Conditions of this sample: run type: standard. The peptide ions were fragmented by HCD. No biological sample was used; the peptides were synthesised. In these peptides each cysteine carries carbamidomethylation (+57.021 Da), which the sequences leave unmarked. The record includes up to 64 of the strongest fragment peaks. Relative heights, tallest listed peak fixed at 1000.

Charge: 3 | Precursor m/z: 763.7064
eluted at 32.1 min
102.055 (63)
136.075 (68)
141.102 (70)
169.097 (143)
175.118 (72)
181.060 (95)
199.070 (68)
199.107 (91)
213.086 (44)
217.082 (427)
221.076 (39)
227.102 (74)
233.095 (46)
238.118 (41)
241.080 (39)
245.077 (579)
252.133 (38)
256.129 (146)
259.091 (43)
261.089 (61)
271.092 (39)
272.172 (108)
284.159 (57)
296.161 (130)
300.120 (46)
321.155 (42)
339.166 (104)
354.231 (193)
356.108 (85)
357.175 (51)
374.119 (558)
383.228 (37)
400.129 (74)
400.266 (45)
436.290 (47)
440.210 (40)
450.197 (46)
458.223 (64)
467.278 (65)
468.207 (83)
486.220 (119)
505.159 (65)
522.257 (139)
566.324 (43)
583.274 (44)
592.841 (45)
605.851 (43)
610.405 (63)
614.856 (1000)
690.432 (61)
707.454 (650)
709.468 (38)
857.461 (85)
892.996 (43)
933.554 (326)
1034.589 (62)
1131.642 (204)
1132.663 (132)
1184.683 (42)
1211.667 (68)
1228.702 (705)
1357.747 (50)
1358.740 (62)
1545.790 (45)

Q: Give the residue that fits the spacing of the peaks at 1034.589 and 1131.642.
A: For a gap of 97.053, the match is proline (P), with residue mass 97.053.

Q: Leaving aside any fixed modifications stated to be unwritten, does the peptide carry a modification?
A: None to report.

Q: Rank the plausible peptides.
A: DEEMAPASTEPPTPEPPIKPR (firm)

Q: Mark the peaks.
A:
175.12,y1+
272.17,y2+
400.27,y3+
610.41,y5+
707.45,y6+
354.23,y6++
933.55,y8+
467.28,y8++
1034.59,y9+
1131.64,y10+
566.32,y10++
1228.70,y11+
614.86,y11++
1357.75,y12+
857.46,y16++
245.08,b2+
374.12,b3+
505.16,b4+
690.43,y6-NH3+
1211.67,y11-NH3+
605.85,y11-H2O++
356.11,b3-H2O+
217.08,a2+
141.10,int AP-CO
169.10,int AP
199.11,int PT
227.10,int EP
233.10,int EM-CO
238.12,int PAS-H2O
241.08,int EE-H2O
256.13,int PAS
259.09,int EE
261.09,int EM
296.16,int PPT
357.18,int PAST
436.29,int PPIK
486.22,int PASTE
522.26,int PPTPE
583.27,int PASTEP
102.06,imm E
1358.74,y12+ M+1